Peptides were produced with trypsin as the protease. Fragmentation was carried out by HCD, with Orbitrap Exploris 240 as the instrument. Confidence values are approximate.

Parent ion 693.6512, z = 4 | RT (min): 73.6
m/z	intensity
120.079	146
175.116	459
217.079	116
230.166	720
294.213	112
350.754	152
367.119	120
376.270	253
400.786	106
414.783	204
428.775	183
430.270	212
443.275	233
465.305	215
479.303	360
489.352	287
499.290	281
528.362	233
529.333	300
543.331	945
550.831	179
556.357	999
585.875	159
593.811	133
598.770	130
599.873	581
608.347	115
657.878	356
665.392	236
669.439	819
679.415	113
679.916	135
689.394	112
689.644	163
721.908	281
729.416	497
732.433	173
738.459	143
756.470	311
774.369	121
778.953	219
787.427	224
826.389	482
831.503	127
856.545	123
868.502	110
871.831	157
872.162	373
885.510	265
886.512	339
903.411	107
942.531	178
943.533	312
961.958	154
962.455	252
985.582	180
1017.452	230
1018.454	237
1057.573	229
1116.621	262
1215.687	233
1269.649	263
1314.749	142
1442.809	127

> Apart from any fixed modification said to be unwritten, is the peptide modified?
Yes, the peptide carries a TMT 6/10/11-plex tag on the N-terminus, a TMT 6/10/11-plex tag on K1 and a TMT 6/10/11-plex tag on K14.

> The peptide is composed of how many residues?
Its length is 18 residues.

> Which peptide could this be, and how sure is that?
(tmt)-K(tmt)LQEQLMGAVVMEK(tmt)PNIR
Confidence: 99%
Other contenders: none

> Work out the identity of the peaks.
175.116 is y1, 499.290 is y4, 856.545 is y5, 428.775 is y5^2, 985.582 is y6, 1116.621 is y7, 1215.687 is y8, 608.347 is y8^2, 1314.749 is y9, 657.878 is y9^2, 1442.809 is y11, 721.908 is y11^2, 787.427 is y12^2, 294.213 is b1^2, 350.754 is b2^2, 414.783 is b3^2, 479.303 is b4^2, 543.331 is b5^2, 599.873 is b6^2, 665.392 is b7^2, 729.416 is b9^2, 778.953 is b10^2, 689.394 is precursor-17^4, 230.166 is intact tag, 689.644 is precursor-17^4 13C

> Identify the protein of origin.
Vacuolar protein sorting-associated protein 4A (Vps4a, Q8VEJ9), residues 108 to 125.

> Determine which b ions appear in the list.
b1, b2, b3, b4, b5, b6, b7, b9 and b10.

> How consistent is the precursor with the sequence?
Using the theoretical m/z of 693.6615, one obtains an error of -14.9 ppm.

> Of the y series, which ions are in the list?
y1, y4, y5, y6, y7, y8, y9, y11 and y12.